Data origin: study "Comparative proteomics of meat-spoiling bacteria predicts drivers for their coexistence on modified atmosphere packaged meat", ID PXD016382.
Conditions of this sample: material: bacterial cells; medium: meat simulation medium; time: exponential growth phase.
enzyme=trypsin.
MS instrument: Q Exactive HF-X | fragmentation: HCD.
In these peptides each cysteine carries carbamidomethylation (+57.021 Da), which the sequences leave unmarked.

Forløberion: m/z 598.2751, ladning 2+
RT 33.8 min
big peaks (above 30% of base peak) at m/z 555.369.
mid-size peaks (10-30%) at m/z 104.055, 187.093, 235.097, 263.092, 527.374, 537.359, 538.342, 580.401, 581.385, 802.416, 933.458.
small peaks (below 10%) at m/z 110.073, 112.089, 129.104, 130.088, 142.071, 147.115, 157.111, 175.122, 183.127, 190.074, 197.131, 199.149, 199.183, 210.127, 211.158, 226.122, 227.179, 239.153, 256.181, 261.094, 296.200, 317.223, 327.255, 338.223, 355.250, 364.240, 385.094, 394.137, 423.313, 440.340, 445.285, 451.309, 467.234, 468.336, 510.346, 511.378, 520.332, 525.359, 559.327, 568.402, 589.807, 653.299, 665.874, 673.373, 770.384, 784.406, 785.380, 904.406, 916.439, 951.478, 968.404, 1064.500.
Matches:
* MMMENNQGLK (0.99)
Mods: none | Explained intensity: 30% | Backbone bonds with an ion: 8 of 9 | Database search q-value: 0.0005 | Residues the ladder does not order: G8-L9
Explained peaks: 104.055 (M immonium) | 129.104 (y1-H2O) | 130.088 (y1-NH3) | 147.115 (y1) | 235.097 (a2) | 263.092 (b2) | 317.223 (y3) | 394.137 (b3) | 445.285 (y4) | 467.234 (y8²⁺) | 559.327 (y5) | 673.373 (y6) | 784.406 (y7-H2O) | 802.416 (y7) | 916.439 (y8-NH3) | 933.458 (y8) | 1064.500 (y9)